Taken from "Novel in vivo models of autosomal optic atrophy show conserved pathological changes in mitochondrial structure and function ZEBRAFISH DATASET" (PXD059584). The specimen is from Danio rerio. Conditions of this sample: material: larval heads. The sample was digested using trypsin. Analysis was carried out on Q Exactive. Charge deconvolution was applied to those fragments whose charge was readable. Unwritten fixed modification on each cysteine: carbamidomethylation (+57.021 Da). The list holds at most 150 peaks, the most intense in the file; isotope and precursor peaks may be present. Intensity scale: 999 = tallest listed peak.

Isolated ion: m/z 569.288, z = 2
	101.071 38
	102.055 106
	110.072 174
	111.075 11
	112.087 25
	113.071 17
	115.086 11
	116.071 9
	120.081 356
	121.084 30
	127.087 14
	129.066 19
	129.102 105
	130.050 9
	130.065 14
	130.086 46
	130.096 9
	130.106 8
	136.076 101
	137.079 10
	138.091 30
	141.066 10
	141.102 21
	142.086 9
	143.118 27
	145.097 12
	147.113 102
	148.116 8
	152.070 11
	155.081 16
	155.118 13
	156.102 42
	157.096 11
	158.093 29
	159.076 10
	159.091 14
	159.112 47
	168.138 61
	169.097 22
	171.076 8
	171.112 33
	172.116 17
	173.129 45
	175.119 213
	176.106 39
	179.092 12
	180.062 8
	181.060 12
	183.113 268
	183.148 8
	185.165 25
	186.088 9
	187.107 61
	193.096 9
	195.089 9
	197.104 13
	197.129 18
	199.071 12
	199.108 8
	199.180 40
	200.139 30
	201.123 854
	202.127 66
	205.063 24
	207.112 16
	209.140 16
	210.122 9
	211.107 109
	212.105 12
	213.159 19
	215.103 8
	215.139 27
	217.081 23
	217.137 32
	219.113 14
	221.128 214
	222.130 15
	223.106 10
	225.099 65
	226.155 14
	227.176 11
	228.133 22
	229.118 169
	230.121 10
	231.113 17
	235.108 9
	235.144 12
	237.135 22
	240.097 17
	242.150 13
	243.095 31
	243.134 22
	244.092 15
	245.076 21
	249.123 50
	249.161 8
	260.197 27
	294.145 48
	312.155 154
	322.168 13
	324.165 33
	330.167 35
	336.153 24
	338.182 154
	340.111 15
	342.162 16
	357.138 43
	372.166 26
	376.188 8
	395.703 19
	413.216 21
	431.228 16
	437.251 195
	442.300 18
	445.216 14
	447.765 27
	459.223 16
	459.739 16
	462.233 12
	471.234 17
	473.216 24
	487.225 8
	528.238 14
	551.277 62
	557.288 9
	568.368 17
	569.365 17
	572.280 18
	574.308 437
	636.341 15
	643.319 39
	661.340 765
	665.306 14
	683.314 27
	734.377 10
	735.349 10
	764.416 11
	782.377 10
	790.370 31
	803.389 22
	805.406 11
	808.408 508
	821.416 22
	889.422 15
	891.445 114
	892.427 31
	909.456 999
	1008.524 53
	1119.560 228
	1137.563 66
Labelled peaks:
ion	m/z
y1 +R	175.12
y2 +Y	338.18
y3 +V	437.25
y4 +H	574.31
y5 +S	661.34
y6 +F	808.41
y7 +T	909.46
y8 +V	1008.52
b2 +EV	229.12
b3 +T	330.17
y1-NH3	158.09
y4-NH3	557.29
y5-H2O 2+	322.17
y6-H2O 2+	395.70
y7-H2O	891.45
y7-NH3	892.43
b2-H2O	211.11
b3-H2O	312.16
b4-H2O	459.22
b6-H2O	683.31
b6-H2O 2+	342.16
b7-H2O	782.38
a1	102.06
a2	201.12
precursor	1137.56
SH-CO internal	197.10
FS-CO internal	207.11
HV-CO internal	209.14
TF-CO internal	221.13
SH internal	225.10
TF-H2O internal	231.11
FS internal	235.11
HV internal	237.14
TF internal	249.12
SHV internal	324.17
TFS internal	336.15
FSH internal	372.17
FSHV internal	471.23
TFSH internal	473.22
Imm-H	110.07
Imm-R-NH3	112.09
Imm-F	120.08
Imm-Y	136.08
Imm-H M+1	111.08
Imm-F M+1	121.08
Imm-Y M+1	137.08
a2 M+1	202.13
TF-CO internal M+1	222.13
b2 M+1	230.12
Putative IDs:
* EVTFSHVYR, confident, 99%
Modified residues: none | Formula: C52H76N14O15 | Theoretical neutral mass: 1136.5615 Da | Intensity explained: 71% | Bond coverage: 8 of 8 | Protein match: Tenascin N (tnn, F1QSR3) | Position in protein: 36-44 | Taxon: Danio rerio | Precursor neutral mass: 1136.561 Da | Residues the ladder does not order: none